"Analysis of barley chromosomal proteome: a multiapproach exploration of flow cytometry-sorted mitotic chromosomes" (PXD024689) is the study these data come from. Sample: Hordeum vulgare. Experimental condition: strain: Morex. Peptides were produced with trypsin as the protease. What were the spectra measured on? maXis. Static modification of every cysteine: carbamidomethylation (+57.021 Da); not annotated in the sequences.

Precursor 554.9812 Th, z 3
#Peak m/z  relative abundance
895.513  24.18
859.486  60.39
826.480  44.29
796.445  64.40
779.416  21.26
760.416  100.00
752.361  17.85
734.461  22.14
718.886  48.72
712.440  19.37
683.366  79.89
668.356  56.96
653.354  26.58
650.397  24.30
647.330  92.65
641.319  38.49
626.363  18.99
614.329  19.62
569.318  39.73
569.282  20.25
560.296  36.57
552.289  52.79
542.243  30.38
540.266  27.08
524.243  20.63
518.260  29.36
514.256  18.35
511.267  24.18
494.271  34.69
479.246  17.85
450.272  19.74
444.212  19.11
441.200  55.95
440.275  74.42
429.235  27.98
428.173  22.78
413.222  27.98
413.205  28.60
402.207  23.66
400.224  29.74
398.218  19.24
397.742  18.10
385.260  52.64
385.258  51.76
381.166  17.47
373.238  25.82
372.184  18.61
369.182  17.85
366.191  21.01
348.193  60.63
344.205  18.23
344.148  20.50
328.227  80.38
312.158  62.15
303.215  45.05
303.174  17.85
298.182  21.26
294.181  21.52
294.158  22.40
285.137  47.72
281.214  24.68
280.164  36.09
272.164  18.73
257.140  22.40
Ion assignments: 303.215 [y2] | 312.158 [int PVD] | 328.227 [b3] | 344.148 [int VDE] | 413.205 [int TPVD] | 440.275 [y3] | 441.200 [int PVDE] | 540.266 [int PVDEV] | 552.289 [y4-NH3] | 569.318 [y4] | 653.354 [int PVDEVL] | 668.356 [y11^2] | 683.366 [y5] | 718.886 [y12^2] | 779.416 [y6-NH3] | 796.445 [y6] | 895.513 [y7]
Leading candidate: LLTPVDEVLNEHKR - almost certain, 99%
Modified residues: none | Calculated mass: 1661.9101 Da | Error: +7.0 ppm | Matched intensity: 36% | Cleavages seen: 8 of 13 | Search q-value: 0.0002